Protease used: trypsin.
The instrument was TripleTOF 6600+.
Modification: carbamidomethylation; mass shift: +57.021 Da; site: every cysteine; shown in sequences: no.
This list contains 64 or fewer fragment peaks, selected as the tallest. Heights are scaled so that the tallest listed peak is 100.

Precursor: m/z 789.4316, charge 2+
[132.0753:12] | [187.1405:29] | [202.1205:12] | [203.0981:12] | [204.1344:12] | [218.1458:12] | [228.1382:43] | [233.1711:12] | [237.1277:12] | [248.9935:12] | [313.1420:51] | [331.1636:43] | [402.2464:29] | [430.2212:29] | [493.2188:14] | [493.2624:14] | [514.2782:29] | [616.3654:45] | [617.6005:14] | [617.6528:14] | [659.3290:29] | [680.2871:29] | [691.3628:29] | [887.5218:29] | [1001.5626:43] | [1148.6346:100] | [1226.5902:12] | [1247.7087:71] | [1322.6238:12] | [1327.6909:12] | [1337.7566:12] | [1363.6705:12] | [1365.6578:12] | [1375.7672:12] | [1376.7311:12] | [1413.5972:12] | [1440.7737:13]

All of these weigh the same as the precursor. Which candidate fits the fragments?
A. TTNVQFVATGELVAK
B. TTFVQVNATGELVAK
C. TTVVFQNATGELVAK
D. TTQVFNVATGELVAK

TTQVFNVATGELVAK (D).

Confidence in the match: 0.99
Labelled peaks:
m/z 218.1458: y2
m/z 331.1636: b3
m/z 430.2212: b4
m/z 616.3654: y6
m/z 887.5218: y9
m/z 1001.5626: y10
m/z 1148.6346: y11
m/z 1247.7087: y12
m/z 1375.7672: y13